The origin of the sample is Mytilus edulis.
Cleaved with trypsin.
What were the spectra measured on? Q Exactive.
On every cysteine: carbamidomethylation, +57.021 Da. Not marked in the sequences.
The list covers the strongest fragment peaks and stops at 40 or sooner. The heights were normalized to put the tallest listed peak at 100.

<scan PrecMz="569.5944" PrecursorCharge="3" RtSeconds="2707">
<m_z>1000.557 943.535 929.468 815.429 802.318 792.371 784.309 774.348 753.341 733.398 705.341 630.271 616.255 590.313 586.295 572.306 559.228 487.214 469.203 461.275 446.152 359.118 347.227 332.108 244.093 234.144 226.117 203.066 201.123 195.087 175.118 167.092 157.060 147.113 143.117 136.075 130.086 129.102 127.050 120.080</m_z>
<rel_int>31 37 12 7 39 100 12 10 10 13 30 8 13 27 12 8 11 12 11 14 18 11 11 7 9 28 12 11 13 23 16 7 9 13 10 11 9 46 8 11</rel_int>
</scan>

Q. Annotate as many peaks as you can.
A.
129.10,y1-H2O
130.09,y1-NH3
147.11,y1
201.12,int(IS)
203.07,int(SD)
234.14,y2
244.09,int(EN)
332.11,int(SDE)
347.23,y3
359.12,int(DEN)
446.15,int(SDEN)
461.28,y4
469.20,b5-H2O
487.21,b5
559.23,b11^2+
572.31,y5-H2O
590.31,y5
616.26,b6
705.34,y6
784.31,b8-H2O
792.37,y7
802.32,b8

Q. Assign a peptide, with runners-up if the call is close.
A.
- GDDKAEEGISDENLSK, probability 99%

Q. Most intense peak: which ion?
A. m/z 792.371, ion y7, the last 7 residues (SDENLSK), charge 1+.

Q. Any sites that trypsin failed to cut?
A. Uncut after K4; total 1.

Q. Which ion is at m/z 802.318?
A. The ion observed at m/z 802.318 is b8. It represents the first 8 residues (GDDKAEEG), charge 1+.